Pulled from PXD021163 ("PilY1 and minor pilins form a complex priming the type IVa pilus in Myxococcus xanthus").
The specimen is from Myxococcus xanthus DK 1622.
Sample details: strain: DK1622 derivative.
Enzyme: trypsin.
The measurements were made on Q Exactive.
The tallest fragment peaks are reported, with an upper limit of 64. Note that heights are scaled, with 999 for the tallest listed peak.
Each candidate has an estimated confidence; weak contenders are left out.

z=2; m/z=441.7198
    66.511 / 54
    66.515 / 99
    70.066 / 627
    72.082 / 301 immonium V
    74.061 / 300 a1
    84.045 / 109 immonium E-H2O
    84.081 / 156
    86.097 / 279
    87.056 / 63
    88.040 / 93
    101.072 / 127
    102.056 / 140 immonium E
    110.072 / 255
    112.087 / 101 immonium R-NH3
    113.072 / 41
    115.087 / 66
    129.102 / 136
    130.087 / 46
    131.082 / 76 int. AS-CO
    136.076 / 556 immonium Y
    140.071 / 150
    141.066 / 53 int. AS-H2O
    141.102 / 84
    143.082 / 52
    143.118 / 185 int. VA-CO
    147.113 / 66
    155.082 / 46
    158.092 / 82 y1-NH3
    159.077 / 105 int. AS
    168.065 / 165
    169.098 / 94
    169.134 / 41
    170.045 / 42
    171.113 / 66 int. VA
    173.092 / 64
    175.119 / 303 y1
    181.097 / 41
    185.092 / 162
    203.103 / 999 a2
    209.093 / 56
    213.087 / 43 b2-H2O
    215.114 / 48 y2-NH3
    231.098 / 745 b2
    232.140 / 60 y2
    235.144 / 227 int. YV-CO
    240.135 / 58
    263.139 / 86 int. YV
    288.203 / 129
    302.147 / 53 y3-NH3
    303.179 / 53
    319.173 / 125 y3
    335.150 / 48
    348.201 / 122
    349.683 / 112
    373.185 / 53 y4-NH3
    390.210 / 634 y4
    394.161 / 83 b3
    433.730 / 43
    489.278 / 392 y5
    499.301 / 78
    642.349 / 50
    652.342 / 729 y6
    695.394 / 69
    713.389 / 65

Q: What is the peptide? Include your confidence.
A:
  TEYVASGR - very high

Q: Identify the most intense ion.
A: For m/z 203.103, the assignment is a2: the first 2 residues (TE), charge 1+, minus CO.

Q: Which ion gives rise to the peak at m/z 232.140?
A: For m/z 232.140, the assignment is y2: the last 2 residues (GR), charge 1+.

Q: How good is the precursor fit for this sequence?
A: Theory gives m/z 441.7194; the error is then +0.9 ppm.

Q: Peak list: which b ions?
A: b2 and b3.